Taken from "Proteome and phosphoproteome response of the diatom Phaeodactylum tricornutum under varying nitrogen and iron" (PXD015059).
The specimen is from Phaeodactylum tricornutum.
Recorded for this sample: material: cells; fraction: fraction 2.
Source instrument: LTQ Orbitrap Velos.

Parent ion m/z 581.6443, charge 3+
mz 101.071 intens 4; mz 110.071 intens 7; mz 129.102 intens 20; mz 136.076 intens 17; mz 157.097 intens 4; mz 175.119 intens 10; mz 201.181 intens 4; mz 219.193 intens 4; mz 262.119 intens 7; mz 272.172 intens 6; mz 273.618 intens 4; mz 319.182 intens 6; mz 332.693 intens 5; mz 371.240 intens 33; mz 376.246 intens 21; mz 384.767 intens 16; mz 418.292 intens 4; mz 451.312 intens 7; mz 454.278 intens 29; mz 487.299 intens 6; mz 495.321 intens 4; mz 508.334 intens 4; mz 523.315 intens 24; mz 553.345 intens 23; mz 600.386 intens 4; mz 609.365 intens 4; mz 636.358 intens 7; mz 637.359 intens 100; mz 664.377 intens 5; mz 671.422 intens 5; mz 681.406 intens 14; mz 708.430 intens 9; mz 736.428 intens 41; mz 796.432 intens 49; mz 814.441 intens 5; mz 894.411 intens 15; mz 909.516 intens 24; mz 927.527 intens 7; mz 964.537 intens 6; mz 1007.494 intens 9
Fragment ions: y1 at 175.119, y3 at 371.240, y7 at 894.411, y8 at 1007.494, b1 at 376.246, b2 at 523.315, b3 at 637.359, b4 at 736.428, b6 at 964.537, y4-H3PO4 at 454.278, y5-H3PO4 at 553.345, y6-H3PO4 at 681.406, y7-H3PO4 at 796.432, y8-H3PO4 at 909.516, a2 at 495.321, a3 at 609.365, a4 at 708.430, int FN at 262.119, Imm-Q at 101.071
ID: (itraq8)-AFNVLDQVT(ph)PVR
Estimated confidence: almost certain, 99%
Modifications: an iTRAQ 8-plex tag on the N-terminus and phosphorylation on T9; Precursor error: +2.3 ppm; Bond coverage: 8 of 11; Stretches of unproven order: Q7-T9, P10-V11